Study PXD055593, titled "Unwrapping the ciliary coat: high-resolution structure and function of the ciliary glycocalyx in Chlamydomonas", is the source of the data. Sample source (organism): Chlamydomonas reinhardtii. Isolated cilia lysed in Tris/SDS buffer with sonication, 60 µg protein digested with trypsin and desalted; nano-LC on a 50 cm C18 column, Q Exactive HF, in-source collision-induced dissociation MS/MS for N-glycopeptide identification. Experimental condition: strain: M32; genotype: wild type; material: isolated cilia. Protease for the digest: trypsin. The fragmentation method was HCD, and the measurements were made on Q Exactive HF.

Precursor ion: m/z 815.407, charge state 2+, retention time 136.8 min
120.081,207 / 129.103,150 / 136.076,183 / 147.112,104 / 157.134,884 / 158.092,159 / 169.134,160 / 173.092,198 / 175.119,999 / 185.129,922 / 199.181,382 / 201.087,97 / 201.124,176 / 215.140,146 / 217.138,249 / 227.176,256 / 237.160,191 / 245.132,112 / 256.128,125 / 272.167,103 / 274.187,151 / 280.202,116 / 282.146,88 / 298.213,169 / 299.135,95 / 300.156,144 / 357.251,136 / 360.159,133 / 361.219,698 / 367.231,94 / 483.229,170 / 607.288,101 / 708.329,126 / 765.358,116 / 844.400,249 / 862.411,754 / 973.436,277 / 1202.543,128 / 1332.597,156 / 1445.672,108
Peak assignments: 175.119 (y1 +R), 274.187 (y2 +V), 361.219 (y3 +S), 607.288 (y5 +MD), 708.329 (y6 +T), 765.358 (y7 +G), 862.411 (y8 +P), 973.436 (y9 +E(-h2o)), 1332.597 (y12 +MDL), 1445.672 (y13 +L), 185.129 (b2 +AI), 298.213 (b3 +L), 158.092 (y1-NH3), 844.400 (y8-H2O), 280.202 (b3-H2O), 157.134 (a2), 199.181 (internal-IL-CO), 217.138 (internal-LM-CO), 227.176 (internal-IL), 245.132 (internal-LM), 256.128 (internal-PGT), 360.159 (internal-LMD)
Top hit: AILMDLE(-h2o)PGTMDSVR
Assignment confidence: likely
Not ruled out: AILMD(-h2o)LEPGTMDSVR (long shot)
Protein match: Tubulin beta-1/beta-2 chain (TUBB1, P04690) | Protein's organism: Chlamydomonas reinhardtii | Neutral mass: 1628.799 Da